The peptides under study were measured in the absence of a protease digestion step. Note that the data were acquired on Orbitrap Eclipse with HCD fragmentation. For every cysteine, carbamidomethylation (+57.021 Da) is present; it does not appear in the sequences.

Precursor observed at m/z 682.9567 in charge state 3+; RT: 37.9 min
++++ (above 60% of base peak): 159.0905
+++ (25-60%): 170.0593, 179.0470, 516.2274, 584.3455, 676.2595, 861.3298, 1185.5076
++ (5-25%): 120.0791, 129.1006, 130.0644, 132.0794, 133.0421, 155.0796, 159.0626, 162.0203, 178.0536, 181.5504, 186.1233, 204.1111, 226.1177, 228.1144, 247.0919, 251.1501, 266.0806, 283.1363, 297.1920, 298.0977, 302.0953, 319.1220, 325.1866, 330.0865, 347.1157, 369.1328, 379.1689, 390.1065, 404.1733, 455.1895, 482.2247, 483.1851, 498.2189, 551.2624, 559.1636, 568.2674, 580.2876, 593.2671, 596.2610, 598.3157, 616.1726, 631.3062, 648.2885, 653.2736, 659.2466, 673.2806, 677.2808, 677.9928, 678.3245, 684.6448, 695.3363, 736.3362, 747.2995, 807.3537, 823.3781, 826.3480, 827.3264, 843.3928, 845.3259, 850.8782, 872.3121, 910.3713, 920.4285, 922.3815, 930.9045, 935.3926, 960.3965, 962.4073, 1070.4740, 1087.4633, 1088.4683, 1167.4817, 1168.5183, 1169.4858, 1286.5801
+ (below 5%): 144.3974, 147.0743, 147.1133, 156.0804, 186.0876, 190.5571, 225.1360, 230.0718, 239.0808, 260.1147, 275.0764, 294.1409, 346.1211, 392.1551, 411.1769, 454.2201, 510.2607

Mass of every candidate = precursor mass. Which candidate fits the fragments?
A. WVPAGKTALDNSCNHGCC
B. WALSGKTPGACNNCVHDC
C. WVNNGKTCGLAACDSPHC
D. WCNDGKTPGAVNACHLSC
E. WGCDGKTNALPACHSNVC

D (WCNDGKTPGAVNACHLSC). Matched b and y fragment ions: 2 for A, 2 for B, 2 for C, 17 for D and 4 for E.

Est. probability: 99%
Fragment assignments: 133.0421: immonium C(cam), 159.0905: immonium W, 179.0470: y1, 186.0876: NA internal, 186.1233: GK internal, 226.1177: PGA internal, 251.1501: HL internal, 266.0806: y2, 298.0977: CH internal, 319.1220: a2, 325.1866: PGAV internal, 346.1211: NAC internal, 347.1157: b2, 369.1328: ACH internal, 379.1689: y3, 390.1065: CND internal, 498.2189: y4-H2O, 516.2274: y4, 559.1636: b4-NH3, 593.2671: y11++, 616.1726: b5-NH3, 676.2595: y5, 677.2808: p-NH3+++, 736.3362: y14++, 747.2995: y6, 826.3480: b15-NH3++, 845.3259: b7-NH3, 850.8782: y16++, 861.3298: y7, 922.3815: y17-NH3++, 930.9045: y17++, 960.3965: y8, 1087.4633: b10, 1088.4683: y10, 1167.4817: y11-H2O, 1168.5183: b11-H2O, 1169.4858: b11-NH3, 1185.5076: y11, 1286.5801: y12